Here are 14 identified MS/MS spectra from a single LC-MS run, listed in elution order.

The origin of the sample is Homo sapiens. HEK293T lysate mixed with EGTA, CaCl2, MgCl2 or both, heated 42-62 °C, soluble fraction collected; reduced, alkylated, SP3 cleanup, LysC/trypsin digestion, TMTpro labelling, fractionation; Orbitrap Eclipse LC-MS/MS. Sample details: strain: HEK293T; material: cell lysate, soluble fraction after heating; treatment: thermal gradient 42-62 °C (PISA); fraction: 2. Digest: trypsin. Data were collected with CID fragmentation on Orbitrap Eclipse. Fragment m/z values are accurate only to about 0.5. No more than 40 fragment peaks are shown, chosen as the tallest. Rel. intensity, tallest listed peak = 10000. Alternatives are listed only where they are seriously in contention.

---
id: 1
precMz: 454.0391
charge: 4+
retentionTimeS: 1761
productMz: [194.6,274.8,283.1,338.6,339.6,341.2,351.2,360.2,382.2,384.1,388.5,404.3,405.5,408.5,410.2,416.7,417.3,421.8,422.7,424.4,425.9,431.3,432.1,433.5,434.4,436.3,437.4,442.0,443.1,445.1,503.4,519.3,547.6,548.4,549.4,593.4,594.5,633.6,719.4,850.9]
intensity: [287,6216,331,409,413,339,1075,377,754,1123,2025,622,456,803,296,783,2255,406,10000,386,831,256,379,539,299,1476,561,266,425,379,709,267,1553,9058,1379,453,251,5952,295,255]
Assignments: y(2) +PK[TMTpro] at 548.4, y(2)++ at 274.8, y(4)++ +GK[TMTpro] at 519.3, b(1) +[TMTpro]-V at 404.3, b(2) +V at 503.4, b(4) +SE at 719.4, b(6)++ +GG at 417.3, b(7)++ +K[TMTpro] at 633.6, y(1)-H2O at 433.5, b(4)-H2O++ at 351.2, b(6)-H2O++ at 408.5, y(2) 13C at 549.4
Ranking:
* [TMTpro]-VVSEGGK[TMTpro]PK[TMTpro]	near certain, 99%

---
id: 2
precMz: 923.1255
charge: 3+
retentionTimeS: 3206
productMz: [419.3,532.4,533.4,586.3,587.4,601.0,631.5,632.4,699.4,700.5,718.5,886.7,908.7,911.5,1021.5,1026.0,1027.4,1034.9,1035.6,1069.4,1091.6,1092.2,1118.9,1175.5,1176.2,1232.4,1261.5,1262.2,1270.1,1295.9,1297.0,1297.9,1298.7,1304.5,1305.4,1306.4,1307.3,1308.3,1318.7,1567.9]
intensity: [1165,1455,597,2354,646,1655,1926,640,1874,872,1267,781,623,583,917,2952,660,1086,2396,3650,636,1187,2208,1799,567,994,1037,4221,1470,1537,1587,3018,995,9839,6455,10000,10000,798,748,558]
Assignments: y(6) at 586.3, y(7) +I at 699.4, y(11)++ at 601.0, y(19)++ at 1069.4, y(20)++ +V at 1118.9, y(21)++ +L at 1175.5, b(1) +[TMTpro]-N at 419.3, b(2) +L at 532.4, b(3) +V at 631.5, b(4) +S at 718.5, b(6) +PA at 886.7, b(11) at 1567.9, b(15)++ at 1034.9, b(16)++ +I at 1091.6, b(20)++ at 1261.5, b(21)++ +A at 1297.0, b(2) 13C at 533.4, y(6) 13C at 587.4, b(3) 13C at 632.4
Ranking:
* [TMTpro]-NLVSPAYC[Carbamidomethyl]TQESREEIPGGEAR	very likely, 90%

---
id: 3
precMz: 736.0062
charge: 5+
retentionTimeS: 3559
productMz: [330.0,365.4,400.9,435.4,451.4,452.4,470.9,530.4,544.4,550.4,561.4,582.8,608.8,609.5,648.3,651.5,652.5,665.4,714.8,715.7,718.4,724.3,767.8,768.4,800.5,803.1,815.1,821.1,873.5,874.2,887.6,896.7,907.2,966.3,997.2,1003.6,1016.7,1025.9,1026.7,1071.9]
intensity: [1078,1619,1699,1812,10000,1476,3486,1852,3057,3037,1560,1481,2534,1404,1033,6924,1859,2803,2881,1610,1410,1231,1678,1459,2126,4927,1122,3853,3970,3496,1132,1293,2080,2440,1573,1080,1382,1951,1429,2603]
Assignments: y(1) +K[TMTpro] at 451.4, y(2) +V at 550.4, y(3) +T at 651.5, y(16)++ at 966.3, y(18)+++ +PK[TMTpro] at 821.1, y(20)+++ +EE at 907.2, b(3) +[TMTpro]-AQG at 561.4, b(6) +PAA at 800.5, b(7) +S at 887.6, b(12)++ at 873.5, b(16)++ at 1071.9, b(3)-NH3 or b(9)++ at 544.4, y(1) 13C at 452.4, y(3) 13C at 652.5
Ranking:
* [TMTpro]-AQGPAASAEEPK[TMTpro]PVEAPAANSDQTVTVK[TMTpro]	very likely, 90%

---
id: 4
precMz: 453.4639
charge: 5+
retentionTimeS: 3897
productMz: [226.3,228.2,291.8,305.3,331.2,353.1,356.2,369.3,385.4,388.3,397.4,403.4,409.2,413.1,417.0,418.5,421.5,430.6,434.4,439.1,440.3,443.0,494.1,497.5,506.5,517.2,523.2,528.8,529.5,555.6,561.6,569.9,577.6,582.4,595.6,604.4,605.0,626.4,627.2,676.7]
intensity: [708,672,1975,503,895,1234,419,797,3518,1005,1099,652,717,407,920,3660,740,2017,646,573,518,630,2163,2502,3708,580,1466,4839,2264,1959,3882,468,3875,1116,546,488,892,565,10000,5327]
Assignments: y(1)++ +K[TMTpro] at 226.3, y(2) +M at 582.4, y(2)++ at 291.8, y(6)++ at 506.5, y(8)++ +PV at 604.4, b(1)++ +[TMTpro]-K[TMTpro] at 369.3, b(2)++ +F at 443.0, b(4)++ +GD at 528.8, b(5)++ +P at 577.6, b(6)++ +V at 627.2, b(7)++ +V at 676.7, y(6)-H2O++ at 497.5
Ranking:
* [TMTpro]-K[TMTpro]FGDPVVQSDMK[TMTpro]	near certain, 99%

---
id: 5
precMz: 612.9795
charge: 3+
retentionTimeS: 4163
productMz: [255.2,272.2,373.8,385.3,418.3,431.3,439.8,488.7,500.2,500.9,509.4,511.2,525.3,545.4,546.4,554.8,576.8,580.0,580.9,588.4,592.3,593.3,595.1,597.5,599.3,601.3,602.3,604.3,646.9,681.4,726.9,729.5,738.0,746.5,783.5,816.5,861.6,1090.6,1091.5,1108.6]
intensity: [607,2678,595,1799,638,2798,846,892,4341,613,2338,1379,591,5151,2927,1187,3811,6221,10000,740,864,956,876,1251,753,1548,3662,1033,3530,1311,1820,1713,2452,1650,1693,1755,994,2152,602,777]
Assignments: y(2) +PR at 272.2, y(3) +L at 385.3, y(4) +C[Carbamidomethyl] at 545.4, y(6) +IA at 729.5, y(7) +S at 816.5, y(8)++ +C[Carbamidomethyl] at 488.7, b(1) +[TMTpro]-L at 418.3, b(4) +QAE at 746.5, b(4)++ at 373.8, b(5) +D at 861.6, b(5)++ at 431.3, b(6)++ +C[Carbamidomethyl] at 511.2, b(7) +S at 1108.6, b(7)++ at 554.8, b(10)++ +IAC[Carbamidomethyl] at 726.9, b(11)++ +L at 783.5, y(2)-NH3 at 255.2, b(7)-H2O at 1090.6
Ranking:
* [TMTpro]-LQAEDC[Carbamidomethyl]SIAC[Carbamidomethyl]LPR	near certain, 99%

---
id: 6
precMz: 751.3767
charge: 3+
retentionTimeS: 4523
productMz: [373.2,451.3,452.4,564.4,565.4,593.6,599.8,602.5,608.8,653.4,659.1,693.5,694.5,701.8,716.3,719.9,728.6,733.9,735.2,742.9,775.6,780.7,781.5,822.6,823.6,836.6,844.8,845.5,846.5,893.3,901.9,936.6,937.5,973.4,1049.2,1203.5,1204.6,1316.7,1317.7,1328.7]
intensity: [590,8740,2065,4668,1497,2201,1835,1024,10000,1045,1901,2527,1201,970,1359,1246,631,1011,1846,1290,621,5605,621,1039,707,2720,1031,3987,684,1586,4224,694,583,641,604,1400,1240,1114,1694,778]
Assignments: y(1) +K[TMTpro] at 451.3, y(2) +I at 564.4, y(3) +E at 693.5, y(4) +E at 822.6, y(5) +N at 936.6, b(3) +[TMTpro]-NSF at 653.4, b(5) +C[Carbamidomethyl]C[Carbamidomethyl] at 973.4, b(7) +TE at 1203.5, b(7)++ at 602.5, b(8) +L at 1316.7, b(8)++ at 659.1, b(9)++ +N at 716.3, b(10)++ +E at 780.7, b(11)++ +E at 844.8, b(12)++ +I at 901.9, b(7)-H2O++ at 593.6, y(1) 13C at 452.4, y(2) 13C at 565.4, y(3) 13C at 694.5, y(4) 13C at 823.6, b(7) 13C at 1204.6
Ranking:
* [TMTpro]-NSFC[Carbamidomethyl]C[Carbamidomethyl]TELNEEIK[TMTpro]	near certain, 99%

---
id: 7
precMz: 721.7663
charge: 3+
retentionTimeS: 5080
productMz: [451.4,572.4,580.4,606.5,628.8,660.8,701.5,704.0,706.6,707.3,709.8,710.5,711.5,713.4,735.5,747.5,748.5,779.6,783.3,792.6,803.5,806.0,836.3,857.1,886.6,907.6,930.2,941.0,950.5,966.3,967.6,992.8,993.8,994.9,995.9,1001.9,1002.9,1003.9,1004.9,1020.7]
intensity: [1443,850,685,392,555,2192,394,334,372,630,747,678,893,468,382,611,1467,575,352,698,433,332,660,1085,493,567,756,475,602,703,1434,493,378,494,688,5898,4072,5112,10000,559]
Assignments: y(1) +K[TMTpro] at 451.4, y(2) +E at 580.4, y(3) +M at 711.5, y(4)++ +K[TMTpro] at 572.4, y(8)++ at 779.6, y(9)++ +I at 836.3, y(10)++ +T at 886.6, b(3) +[TMTpro]-STI at 606.5, b(4) +E at 735.5, b(6) +TA at 907.6, b(7) +L at 1020.7, b(9)++ +K[TMTpro]M at 792.6, b(10)++ +E at 857.1
Ranking:
* [TMTpro]-STIETALK[TMTpro]MEK[TMTpro]	near certain, 99%

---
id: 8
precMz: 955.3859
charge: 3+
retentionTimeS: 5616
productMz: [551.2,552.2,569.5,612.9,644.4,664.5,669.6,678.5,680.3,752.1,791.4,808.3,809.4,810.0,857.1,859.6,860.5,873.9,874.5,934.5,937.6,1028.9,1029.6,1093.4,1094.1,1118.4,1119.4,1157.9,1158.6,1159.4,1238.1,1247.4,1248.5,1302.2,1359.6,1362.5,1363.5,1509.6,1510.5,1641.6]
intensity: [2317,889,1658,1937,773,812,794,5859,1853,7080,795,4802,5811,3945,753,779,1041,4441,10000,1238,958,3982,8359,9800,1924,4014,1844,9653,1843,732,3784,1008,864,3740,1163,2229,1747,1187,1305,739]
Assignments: y(4) at 551.2, y(5) +E at 680.3, y(6) +Q at 808.3, y(8) +YF at 1118.4, y(9) +E at 1247.4, y(10) +D at 1362.5, y(11) +F at 1509.6, b(7)++ at 569.5, b(8)++ +S at 612.9, b(9)++ +M at 678.5, b(10)++ +F at 752.1, b(11)++ +D at 809.4, b(12)++ +E at 873.9, b(14)++ +YF at 1028.9, b(15)++ +Q at 1093.4, b(16)++ +E at 1157.9, y(6)-NH3 at 791.4, y(4) 13C at 552.2, y(8) 13C at 1119.4, y(9) 13C at 1248.5, y(10) 13C at 1363.5, y(11) 13C at 1510.5
Ranking:
* [TMTpro]-EREDESSSMFDEYFQEC[Carbamidomethyl]QDE	very likely, 90%

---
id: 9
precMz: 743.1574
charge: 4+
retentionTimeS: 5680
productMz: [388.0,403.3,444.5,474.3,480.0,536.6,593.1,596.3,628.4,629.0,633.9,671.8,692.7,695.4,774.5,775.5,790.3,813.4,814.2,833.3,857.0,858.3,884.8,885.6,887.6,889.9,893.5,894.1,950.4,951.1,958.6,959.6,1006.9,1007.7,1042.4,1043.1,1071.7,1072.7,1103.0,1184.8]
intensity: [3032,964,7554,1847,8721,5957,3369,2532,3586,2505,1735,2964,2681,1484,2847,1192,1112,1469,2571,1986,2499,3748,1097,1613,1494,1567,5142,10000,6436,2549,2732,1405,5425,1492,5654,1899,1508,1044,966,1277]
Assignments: y(3) +VER at 403.3, y(4) +A at 474.3, y(8)++ at 628.4, y(9)++ +Q at 692.7, y(11)++ +QN at 813.4, y(12)++ +C[Carbamidomethyl] at 893.5, y(12)+++ at 596.3, y(13)++ +L at 950.4, y(13)+++ at 633.9, y(14)++ +L at 1006.9, y(15)++ +A at 1042.4, y(15)+++ at 695.4, b(4) at 774.5, b(5) +L at 887.6, b(5)++ at 444.5, b(6) +A at 958.6, b(6)++ at 480.0, b(7) +L at 1071.7, b(8) +L at 1184.8, b(8)++ at 593.1, b(12)++ at 858.3, b(14)++ +GK[TMTpro] at 1103.0, b(4) 13C at 775.5, b(6) 13C at 959.6, b(7) 13C at 1072.7
Ranking:
* [TMTpro]-QLNNLALLC[Carbamidomethyl]QNQGK[TMTpro]YEAVER	near certain, 99%

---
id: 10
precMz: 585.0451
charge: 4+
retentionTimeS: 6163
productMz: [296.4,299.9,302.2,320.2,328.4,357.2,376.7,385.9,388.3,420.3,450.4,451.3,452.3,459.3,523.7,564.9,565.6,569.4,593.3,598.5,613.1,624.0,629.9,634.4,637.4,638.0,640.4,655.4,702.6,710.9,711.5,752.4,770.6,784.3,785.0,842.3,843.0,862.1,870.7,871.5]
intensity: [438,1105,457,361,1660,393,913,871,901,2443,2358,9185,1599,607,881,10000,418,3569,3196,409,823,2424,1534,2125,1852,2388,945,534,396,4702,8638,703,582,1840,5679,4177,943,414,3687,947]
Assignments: y(1) +K[TMTpro] at 451.3, y(2) +M[Oxidation] at 598.5, y(2)++ at 299.9, y(3) +G at 655.4, y(3)++ at 328.4, y(4) +D at 770.6, y(4)++ at 385.9, y(5)++ +F at 459.3, b(1) +[TMTpro]-D at 420.3, b(9)++ at 710.9, b(10)++ +F at 784.3, b(11)++ +D at 842.3, b(12)++ +G at 870.7, y(4)-H2O at 752.4, b(8)++ or y(3)-H2O at 637.4, y(1) 13C at 452.3
Ranking:
* [TMTpro]-DPPHNNFFFFDGM[Oxidation]K[TMTpro]	near certain, 99%

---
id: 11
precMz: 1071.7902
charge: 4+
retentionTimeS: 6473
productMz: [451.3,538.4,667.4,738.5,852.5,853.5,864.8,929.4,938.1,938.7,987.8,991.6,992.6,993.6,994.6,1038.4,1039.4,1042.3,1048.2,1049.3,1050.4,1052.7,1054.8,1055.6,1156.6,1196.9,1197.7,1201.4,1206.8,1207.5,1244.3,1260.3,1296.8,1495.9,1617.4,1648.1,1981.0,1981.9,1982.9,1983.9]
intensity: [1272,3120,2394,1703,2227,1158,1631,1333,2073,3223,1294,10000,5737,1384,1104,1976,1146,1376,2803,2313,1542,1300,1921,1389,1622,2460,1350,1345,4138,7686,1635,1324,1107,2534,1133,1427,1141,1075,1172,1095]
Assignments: y(1) +K[TMTpro] at 451.3, y(2) +S at 538.4, y(3) +E at 667.4, y(4) +A at 738.5, y(5) +N at 852.5, y(7) +SL at 1052.7, y(10)++ +K[TMTpro]NE at 864.8, y(11)++ +F at 938.1, y(12)++ +V at 987.8, y(13)++ +T at 1038.4, b(6) at 991.6, y(16)-H2O++ at 1207.5, y(5) 13C at 853.5, b(6) 13C at 992.6
Ranking:
* [TMTpro]-VEQNSEPC[Carbamidomethyl]AGSSSESDLQTVFK[TMTpro]NESLNAESK[TMTpro]	very likely, 90%

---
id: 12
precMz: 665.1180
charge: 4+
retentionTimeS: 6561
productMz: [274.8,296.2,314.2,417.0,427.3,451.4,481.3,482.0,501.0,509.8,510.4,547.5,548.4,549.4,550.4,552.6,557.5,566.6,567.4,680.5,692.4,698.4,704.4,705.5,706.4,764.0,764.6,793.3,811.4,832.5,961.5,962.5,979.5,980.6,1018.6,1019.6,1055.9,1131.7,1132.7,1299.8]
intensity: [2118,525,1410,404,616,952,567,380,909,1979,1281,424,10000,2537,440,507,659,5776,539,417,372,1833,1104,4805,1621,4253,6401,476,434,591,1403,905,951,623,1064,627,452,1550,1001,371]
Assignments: y(1) +K[TMTpro] at 451.4, y(2) +P at 548.4, y(2)++ at 274.8, y(7)++ at 552.6, y(12)++ at 764.0, b(4) at 705.5, b(7) +PTD at 1018.6, b(8) +L at 1131.7, b(8)++ at 566.6, b(10) +PA at 1299.8, y(2) 13C at 549.4, b(4) 13C at 706.4, b(7) 13C at 1019.6, b(8) 13C at 1132.7
Ranking:
* [TMTpro]-SEALPTDLPAPSAPDLTEPK[TMTpro]	very likely, 90%

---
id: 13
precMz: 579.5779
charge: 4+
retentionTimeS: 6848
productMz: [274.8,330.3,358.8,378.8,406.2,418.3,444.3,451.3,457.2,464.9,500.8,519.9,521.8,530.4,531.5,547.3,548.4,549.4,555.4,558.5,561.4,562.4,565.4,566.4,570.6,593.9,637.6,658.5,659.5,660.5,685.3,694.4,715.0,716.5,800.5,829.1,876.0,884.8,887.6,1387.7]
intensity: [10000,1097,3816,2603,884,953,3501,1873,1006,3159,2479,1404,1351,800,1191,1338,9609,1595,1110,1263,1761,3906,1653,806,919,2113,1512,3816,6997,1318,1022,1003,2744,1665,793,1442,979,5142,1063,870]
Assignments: y(1) +K[TMTpro] at 451.3, y(2) +P at 548.4, y(2)++ at 274.8, y(4) +PA at 716.5, y(4)++ at 358.8, y(6)++ +PD at 464.9, y(7)++ +N at 521.8, y(8)++ +S at 565.4, y(10)++ +DA at 658.5, y(11)++ +L at 715.0, y(13)++ +PM at 829.1, b(1) +[TMTpro]-I at 418.3, b(2) +L at 531.5, b(3) +Q at 659.5, b(3)++ at 330.3, b(4)++ +P at 378.8, b(5) +M at 887.6, b(5)++ at 444.3, b(7)++ +LD at 558.5, b(8)++ +A at 593.9, b(9)++ +S at 637.6, b(10) +N at 1387.7, b(10)++ at 694.4, b(12)++ +PD at 800.5, b(14)++ +PA at 884.8, y(2)-H2O at 530.4, b(10)-H2O++ at 685.3, y(2) 13C at 549.4, b(3) 13C at 660.5
Ranking:
* [TMTpro]-ILQPMLDASNPDPAPK[TMTpro]	near certain, 99%

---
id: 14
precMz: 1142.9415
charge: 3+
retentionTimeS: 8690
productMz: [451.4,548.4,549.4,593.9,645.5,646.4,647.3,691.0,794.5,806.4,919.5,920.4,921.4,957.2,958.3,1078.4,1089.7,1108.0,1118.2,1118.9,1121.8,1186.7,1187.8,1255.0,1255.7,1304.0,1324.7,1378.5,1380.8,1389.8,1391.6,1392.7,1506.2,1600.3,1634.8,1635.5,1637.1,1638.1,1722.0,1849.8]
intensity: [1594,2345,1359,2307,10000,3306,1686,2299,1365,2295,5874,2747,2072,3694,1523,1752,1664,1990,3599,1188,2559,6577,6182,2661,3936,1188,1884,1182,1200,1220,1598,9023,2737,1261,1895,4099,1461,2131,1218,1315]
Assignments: y(1) +K[TMTpro] at 451.4, y(2) +P at 548.4, y(3) +P at 645.5, y(7) at 1089.7, y(8) +P at 1186.7, y(8)++ at 593.9, y(10) +GH at 1380.8, y(10)++ at 691.0, y(21)++ at 1255.0, b(5) at 919.5, b(23)++ at 1391.6, b(9)-H2O at 1255.7, y(3) 13C at 646.4, b(5) 13C at 920.4, y(8) 13C at 1187.8
Ranking:
* [TMTpro]-LMQQNPAGELEGFQAQGHPPSLFPPK[TMTpro]	very likely, 90%